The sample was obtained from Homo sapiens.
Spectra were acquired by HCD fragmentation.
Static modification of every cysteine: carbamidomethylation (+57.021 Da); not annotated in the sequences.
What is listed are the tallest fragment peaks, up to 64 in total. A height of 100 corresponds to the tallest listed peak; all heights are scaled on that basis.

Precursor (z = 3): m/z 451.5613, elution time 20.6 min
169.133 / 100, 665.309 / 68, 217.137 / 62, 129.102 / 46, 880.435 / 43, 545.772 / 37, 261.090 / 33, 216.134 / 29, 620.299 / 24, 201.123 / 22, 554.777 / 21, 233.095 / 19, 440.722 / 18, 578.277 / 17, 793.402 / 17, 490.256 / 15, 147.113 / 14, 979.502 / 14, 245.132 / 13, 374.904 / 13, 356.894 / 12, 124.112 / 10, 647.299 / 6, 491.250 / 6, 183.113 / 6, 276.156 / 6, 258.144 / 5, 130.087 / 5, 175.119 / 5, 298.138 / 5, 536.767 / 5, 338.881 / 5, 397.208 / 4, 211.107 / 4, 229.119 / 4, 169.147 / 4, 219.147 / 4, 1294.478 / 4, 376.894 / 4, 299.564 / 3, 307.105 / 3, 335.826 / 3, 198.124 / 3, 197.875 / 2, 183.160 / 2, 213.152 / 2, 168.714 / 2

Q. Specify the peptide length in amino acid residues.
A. Peptide length = 12 residues.

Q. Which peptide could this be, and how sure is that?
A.
1. IMEVSKSSSQEK (0.99)

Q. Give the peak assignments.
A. 129.102 y1-H2O; 130.087 y1-NH3; 147.113 y1; 198.124 int(SK-H2O); 201.123 int(EV-CO); 211.107 int(EV-H2O); 216.134 int(SK); 217.137 a2; 229.119 int(EV); 233.095 int(ME-CO); 245.132 b2; 258.144 y2-H2O; 261.090 int(ME); 276.156 y2; 397.208 y7²⁺; 440.722 y8²⁺; 490.256 y9²⁺; 491.250 y4; 545.772 y10-H2O²⁺; 554.777 y10²⁺; 578.277 y5; 620.299 y11²⁺; 647.299 y6-H2O; 665.309 y6; 793.402 y7; 880.435 y8; 979.502 y9

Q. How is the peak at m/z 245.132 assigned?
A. You are looking at b2 at m/z 245.132, which corresponds to the first 2 residues (IM), charge 1+.

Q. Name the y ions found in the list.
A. y1, y2, y4, y5, y6, y7, y8, y9, y10 and y11.